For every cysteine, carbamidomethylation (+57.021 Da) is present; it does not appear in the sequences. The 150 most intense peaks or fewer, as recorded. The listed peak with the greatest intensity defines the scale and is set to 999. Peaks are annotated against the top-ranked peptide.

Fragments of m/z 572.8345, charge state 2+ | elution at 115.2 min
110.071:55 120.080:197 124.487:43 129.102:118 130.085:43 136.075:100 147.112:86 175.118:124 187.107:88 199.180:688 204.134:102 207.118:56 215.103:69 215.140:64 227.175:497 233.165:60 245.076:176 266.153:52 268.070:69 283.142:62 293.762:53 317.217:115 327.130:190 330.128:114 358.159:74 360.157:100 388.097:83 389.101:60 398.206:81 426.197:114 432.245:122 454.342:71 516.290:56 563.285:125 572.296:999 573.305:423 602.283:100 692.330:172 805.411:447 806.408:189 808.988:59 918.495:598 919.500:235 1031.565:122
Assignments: 129.102 -> y1-H2O; 130.085 -> y1-NH3; 147.112 -> y1; 187.107 -> y2-NH3; 199.180 -> a2; 204.134 -> y2; 227.175 -> b2; 317.217 -> y3; 360.157 -> internal MDI; 432.245 -> y4; 516.290 -> y9++; 563.285 -> y5; 692.330 -> y6; 805.411 -> y7; 806.408 -> y7 isotope; 918.495 -> y8; 919.500 -> y8 isotope
Hits: {"ILILEMDIGK": "confident"}
Mods: none
Theoretical neutral mass: 1143.6573 Da
Mass error: -2.5 ppm
Bonds covered: 9 of 9
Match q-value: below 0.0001
Neutral mass: 1143.654 Da

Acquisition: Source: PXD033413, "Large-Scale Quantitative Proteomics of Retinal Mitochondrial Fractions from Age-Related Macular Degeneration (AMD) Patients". The material is from Homo sapiens. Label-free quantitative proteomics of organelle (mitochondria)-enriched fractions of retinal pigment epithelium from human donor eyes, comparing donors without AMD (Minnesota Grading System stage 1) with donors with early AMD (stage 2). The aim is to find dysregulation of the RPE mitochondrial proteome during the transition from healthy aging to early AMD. Sample conditions: material: retinal pigment epithelium, organelle-enriched fraction; clinical group: early AMD (Minnesota Grading System stage 2). The protease used was trypsin. Run on Orbitrap Fusion Lumos.